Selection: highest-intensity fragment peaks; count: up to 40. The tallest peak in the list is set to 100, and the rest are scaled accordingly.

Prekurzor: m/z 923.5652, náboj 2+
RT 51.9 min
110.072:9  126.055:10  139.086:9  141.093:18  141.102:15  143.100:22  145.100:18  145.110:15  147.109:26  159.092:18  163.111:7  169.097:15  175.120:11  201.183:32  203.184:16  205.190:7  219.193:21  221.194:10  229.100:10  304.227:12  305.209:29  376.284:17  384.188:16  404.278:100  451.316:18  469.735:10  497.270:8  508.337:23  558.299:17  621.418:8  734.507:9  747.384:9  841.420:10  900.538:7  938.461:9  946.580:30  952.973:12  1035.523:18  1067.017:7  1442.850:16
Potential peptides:
1) [+304.2054]-VPTNALPDLIGK[+304.2054] (prob. 99%)
PTMs: an iTRAQ 8-plex tag on the N-terminus and an iTRAQ 8-plex tag on K12; Calculated monoisotopic mass: 1845.1185 Da; Error: -1.4 ppm; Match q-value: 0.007; Stretches of unproven order: P2-L6, P7-D8
Ions assigned: [(451.316, "y1"), (508.337, "y2"), (621.418, "y3"), (734.507, "y4"), (946.580, "y6"), (1442.850, "y11"), (404.278, "b1"), (900.538, "b6"), (376.284, "a1"), (384.188, "internal-PTNA"), (497.270, "internal-PTNAL"), (305.209, "tag ion")]

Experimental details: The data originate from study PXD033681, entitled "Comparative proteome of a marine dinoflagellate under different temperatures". Taxonomy: Prorocentrum donghaiense. The study asks how temperature changes the proteome of the marine dinoflagellate Prorocentrum donghaiense. Cultures were acclimated semi-continuously at 19, 22, 25 and 28 °C, and two biological replicates per temperature were combined in one iTRAQ 8-plex set that was fractionated before LC-MS/MS. Experimental condition: material: cells; medium: K medium in filtered seawater (30 psu); itraq mix: 19, 22, 25 and 28 °C, two biological replicates each. Cleavage enzyme: trypsin. Spectra from Q Exactive, fragmentation method HCD.